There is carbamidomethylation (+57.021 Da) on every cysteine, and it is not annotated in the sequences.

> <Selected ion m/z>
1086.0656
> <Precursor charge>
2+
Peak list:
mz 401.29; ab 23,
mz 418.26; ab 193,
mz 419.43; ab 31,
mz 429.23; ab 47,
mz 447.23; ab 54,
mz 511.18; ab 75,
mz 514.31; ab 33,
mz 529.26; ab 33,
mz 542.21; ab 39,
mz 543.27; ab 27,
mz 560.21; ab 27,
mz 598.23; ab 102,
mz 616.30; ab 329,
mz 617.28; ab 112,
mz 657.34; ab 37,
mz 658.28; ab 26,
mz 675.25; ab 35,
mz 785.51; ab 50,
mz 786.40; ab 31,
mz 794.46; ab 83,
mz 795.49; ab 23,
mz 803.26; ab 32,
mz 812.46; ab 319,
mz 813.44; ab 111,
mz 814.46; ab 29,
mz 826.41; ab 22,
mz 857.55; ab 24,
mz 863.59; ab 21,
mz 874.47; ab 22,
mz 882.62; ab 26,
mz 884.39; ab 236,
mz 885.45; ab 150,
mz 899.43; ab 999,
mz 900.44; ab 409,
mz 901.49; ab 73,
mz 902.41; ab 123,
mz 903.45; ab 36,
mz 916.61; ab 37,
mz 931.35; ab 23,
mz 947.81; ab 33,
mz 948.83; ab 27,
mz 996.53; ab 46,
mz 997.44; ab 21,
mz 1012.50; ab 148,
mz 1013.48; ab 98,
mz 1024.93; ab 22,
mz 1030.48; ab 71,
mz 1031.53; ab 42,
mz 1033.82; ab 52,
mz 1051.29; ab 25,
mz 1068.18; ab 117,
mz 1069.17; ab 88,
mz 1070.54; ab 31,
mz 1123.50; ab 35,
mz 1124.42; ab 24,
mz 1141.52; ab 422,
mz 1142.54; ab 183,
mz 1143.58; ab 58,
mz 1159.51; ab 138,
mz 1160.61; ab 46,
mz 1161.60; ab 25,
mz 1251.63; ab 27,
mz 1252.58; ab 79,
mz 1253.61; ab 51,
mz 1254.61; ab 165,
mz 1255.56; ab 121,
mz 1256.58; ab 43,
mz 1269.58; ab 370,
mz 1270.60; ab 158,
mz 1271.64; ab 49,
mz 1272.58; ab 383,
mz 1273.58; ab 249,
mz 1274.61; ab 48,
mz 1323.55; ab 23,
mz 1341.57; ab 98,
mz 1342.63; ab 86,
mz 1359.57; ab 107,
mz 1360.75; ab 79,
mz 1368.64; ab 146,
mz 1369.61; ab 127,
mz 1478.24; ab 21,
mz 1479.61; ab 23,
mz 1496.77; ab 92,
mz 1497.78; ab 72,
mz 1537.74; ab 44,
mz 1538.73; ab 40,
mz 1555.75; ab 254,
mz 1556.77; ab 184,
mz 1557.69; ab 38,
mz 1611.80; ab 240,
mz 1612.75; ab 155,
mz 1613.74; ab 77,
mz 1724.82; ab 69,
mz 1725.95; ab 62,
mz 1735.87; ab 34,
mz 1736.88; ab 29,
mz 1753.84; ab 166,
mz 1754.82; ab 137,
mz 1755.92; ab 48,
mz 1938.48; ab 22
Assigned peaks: 418.26 (y4), 419.43 (y4 iso1), 429.23 (b4-H2O), 447.23 (b4), 542.21 (b5-H2O), 560.21 (b5), 598.23 (y6-H2O), 616.30 (y6), 617.28 (y6 iso1), 657.34 (b6-H2O), 675.25 (b6), 794.46 (y8-H2O), 795.49 (y8-H2O iso1), 803.26 (b7), 812.46 (y8), 813.44 (y8 iso1), 874.47 (a8), 884.39 (b8-H2O), 899.43 (y9), 900.44 (y9 iso1), 902.41 (b8), 903.45 (b8 iso1), 1012.50 (y10 or b9-H2O), 1030.48 (b9), 1031.53 (b9 iso1), 1123.50 (y11-H2O), 1124.42 (y11-H2O iso1), 1141.52 (y11), 1159.51 (b10), 1160.61 (b10 iso1), 1251.63 (y12-H2O), 1252.58 (y12-NH3), 1253.61 (y12-NH3 iso1), 1254.61 (b11-H2O), 1269.58 (y12), 1270.60 (y12 iso1), 1272.58 (b11), 1273.58 (b11 iso1), 1341.57 (b12-H2O), 1359.57 (b12), 1360.75 (b12 iso1), 1368.64 (y13), 1369.61 (y13 iso1), 1496.77 (y14), 1497.78 (y14 iso1), 1537.74 (b14-H2O), 1555.75 (b14), 1556.77 (b14 iso1), 1611.80 (y15), 1612.75 (y15 iso1), 1724.82 (y16), 1735.87 (b16-H2O), 1753.84 (b16), 1754.82 (b16 iso1)
Possible sequences:
1. EFGLIDQVQEISPVPTPSKS (prob. 99%)
PTMs: none
Calculated monoisotopic mass: 2170.1158 Da
Precursor mass error: +0.4 ppm
Matched intensity: 78%
Backbone bonds with an ion: 11 of 19
Observed mass: 2170.117 Da
Order not shown by the fragments: E1-L4, P13-V14, P15-T16, P17-S20

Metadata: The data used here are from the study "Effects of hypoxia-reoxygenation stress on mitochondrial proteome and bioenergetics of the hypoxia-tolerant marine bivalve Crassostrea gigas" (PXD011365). Species of origin: Magallana gigas. Recorded for this sample: material: gill mitochondria; extract: phosphoprotein-enriched mitochondrial proteins. Digest: trypsin. Fragments were measured at unit resolution, so match them within 0.5 m/z.